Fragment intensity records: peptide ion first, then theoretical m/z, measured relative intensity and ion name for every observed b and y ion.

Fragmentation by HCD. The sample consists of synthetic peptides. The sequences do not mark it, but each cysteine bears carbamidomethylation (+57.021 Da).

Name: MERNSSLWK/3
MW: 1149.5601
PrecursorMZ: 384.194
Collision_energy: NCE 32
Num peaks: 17
147.113 100 y(1)
223.642 2 y(3)++
261.090 4 b(2)
266.121 2 b(4)++
309.637 3 b(5)++
333.192 87 y(2)
417.191 11 b(3)
445.746 15 y(7)++
446.276 16 y(3)
510.267 50 y(8)++
531.234 15 b(4)
533.308 14 y(4)
618.266 7 b(5)
620.340 5 y(5)
705.298 10 b(6)
734.383 4 y(6)
818.383 4 b(7)

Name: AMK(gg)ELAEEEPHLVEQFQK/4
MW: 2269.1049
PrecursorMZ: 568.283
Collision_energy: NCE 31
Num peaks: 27
147.113 19 y(1)
203.085 18 b(2)
275.171 10 y(2)
287.636 4 b(4)++
344.178 7 b(5)++
422.240 16 y(3)
445.223 13 b(3)
514.780 25 y(8)++
550.298 12 y(4)
563.306 100 y(9)++
574.265 33 b(4)
627.828 11 y(10)++
679.341 26 y(5)
687.349 35 b(5)
690.016 25 y(16)+++
692.349 44 y(11)++
733.697 9 y(17)+++
756.870 78 y(12)++
758.387 20 b(6)
778.409 32 y(6)
792.389 91 y(13)++
848.931 22 y(14)++
887.429 3 b(7)
891.493 26 y(7)
913.452 10 y(15)++
1028.552 9 y(8)
1125.605 21 y(9)

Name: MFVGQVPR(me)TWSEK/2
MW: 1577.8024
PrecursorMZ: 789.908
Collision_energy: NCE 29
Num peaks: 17
147.113 8 y(1)
279.116 72 b(2)
363.187 6 y(3)
378.185 21 b(3)
435.206 6 b(4)
563.265 5 b(5)
601.320 30 y(10)++
650.854 79 y(11)++
662.333 18 b(6)
724.388 22 y(12)++
917.484 100 y(7)
1016.552 33 y(8)
1144.611 9 y(9)
1201.632 73 y(10)
1300.701 32 y(11)
1303.662 5 b(11)
1432.704 16 b(12)

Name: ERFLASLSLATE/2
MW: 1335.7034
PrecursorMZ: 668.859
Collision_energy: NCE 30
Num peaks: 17
148.060 31 y(1)
249.108 100 y(2)
320.145 10 y(3)
409.232 7 b(7)++
433.229 3 y(4)
452.748 20 b(8)++
509.290 4 b(9)++
544.809 4 b(10)++
546.303 7 b(4)
595.332 14 b(11)++
617.341 12 b(5)
704.373 12 b(6)
817.457 26 b(7)
904.489 58 b(8)
1017.573 55 b(9)
1088.610 69 b(10)
1189.658 6 b(11)

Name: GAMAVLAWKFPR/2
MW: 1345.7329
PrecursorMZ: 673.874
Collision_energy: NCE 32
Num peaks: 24
129.066 2 b(2)
175.119 7 y(1)
260.106 45 b(3)
272.172 17 y(2)
331.143 60 b(4)
402.729 5 y(6)++
419.240 25 y(3)
430.212 21 b(5)
459.271 14 y(7)++
508.806 11 y(8)++
543.296 7 b(6)
544.324 13 y(9)++
547.335 21 y(4)
609.844 13 y(10)++
614.333 6 b(7)
645.363 2 y(11)++
733.414 50 y(5)
800.412 2 b(8)
804.452 80 y(6)
917.536 100 y(7)
1016.604 44 y(8)
1075.576 4 b(10)
1087.641 28 y(9)
1218.682 5 y(10)

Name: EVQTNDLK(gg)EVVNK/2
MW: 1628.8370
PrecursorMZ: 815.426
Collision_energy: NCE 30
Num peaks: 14
147.113 25 y(1)
229.118 11 b(2)
261.156 100 y(2)
357.177 29 b(3)
360.224 58 y(3)
459.293 35 y(4)
588.335 42 y(5)
701.370 31 y(11)++
830.473 52 y(6)
943.557 25 y(7)
1042.516 13 b(8)
1058.584 36 y(8)
1172.627 53 y(9)
1273.675 89 y(10)

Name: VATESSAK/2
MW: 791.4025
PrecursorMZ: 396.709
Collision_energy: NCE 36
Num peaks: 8
147.113 98 y(1)
171.113 61 b(2)
218.150 52 y(2)
305.182 45 y(3)
392.214 100 y(4)
521.257 31 y(5)
622.304 89 y(6)
693.341 65 y(7)

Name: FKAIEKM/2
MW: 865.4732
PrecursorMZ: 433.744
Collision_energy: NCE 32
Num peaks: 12
150.058 65 y(1)
276.171 32 b(2)
278.153 69 y(2)
347.208 22 b(3)
360.210 28 y(6)++
407.196 43 y(3)
460.292 14 b(4)
520.280 16 y(4)
589.334 8 b(5)
591.317 100 y(5)
717.429 5 b(6)
719.412 25 y(6)

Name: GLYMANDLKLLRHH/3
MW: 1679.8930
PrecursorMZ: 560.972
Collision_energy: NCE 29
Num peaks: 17
156.077 39 y(1)
171.113 14 b(2)
293.136 3 y(2)
334.176 13 b(3)
402.254 2 y(6)++
449.237 5 y(3)
458.796 9 y(7)++
516.309 3 y(8)++
562.321 6 y(4)
573.331 14 y(9)++
608.849 67 y(10)++
674.369 86 y(11)++
755.901 100 y(12)++
763.419 1 b(13)++
803.500 7 y(6)
916.584 4 y(7)
1216.691 2 y(10)

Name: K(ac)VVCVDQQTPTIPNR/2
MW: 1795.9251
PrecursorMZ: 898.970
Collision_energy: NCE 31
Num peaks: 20
175.119 8 y(1)
270.181 36 b(2)
369.250 17 b(3)
386.215 100 y(3)
499.299 6 y(4)
529.280 9 b(4)
600.346 3 y(5)
628.349 3 b(5)
697.399 49 y(6)
743.376 5 b(6)
798.447 19 y(7)
871.434 2 b(7)
926.505 9 y(8)
999.493 5 b(8)
1054.564 14 y(9)
1100.541 3 b(9)
1169.591 32 y(10)
1268.659 17 y(11)
1428.690 31 y(12)
1527.758 22 y(13)

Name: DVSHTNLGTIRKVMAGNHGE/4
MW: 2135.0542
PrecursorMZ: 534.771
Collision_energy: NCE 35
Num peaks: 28
148.060 100 y(1)
205.082 16 y(2)
215.103 32 b(2)
302.135 6 b(3)
342.141 25 y(3)
358.145 4 y(7)++
384.188 4 b(7)++
439.194 7 b(4)
457.238 7 y(13)+++
513.205 24 y(5)
540.241 6 b(5)
560.966 6 b(16)+++
566.630 7 y(16)+++
584.242 39 y(6)
597.815 6 b(11)++
606.319 32 y(11)++
612.316 31 y(17)+++
641.327 56 y(18)+++
654.284 34 b(6)
656.843 28 y(12)++
661.862 17 b(12)++
685.354 70 y(13)++
711.397 8 b(13)++
715.283 15 y(7)
741.896 11 y(14)++
798.917 14 y(15)++
840.946 16 b(16)++
849.441 38 y(16)++